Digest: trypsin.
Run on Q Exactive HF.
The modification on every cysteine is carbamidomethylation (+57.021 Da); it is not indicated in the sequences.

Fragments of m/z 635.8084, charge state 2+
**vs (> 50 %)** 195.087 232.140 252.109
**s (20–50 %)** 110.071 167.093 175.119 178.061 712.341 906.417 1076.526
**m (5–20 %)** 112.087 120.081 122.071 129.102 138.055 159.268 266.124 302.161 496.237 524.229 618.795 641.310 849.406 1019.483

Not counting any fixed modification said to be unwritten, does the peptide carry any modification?
No reportable modification.

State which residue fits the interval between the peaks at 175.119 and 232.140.
Peak-to-peak difference 57.021; matches glycine (G), residue mass 57.021.

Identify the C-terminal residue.
R = arginine.

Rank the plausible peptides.
GHGLGHAFFDGR
Estimated confidence: very strong

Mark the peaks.
immonium H 110.07; immonium R-NH3 112.09; immonium F 120.08; a2 167.09; y1 175.12; b2 195.09; y2 232.14; b3 252.11; internal GHA 266.12; y5 641.31; y6 712.34; y7 849.41; y8 906.42; y10 1076.53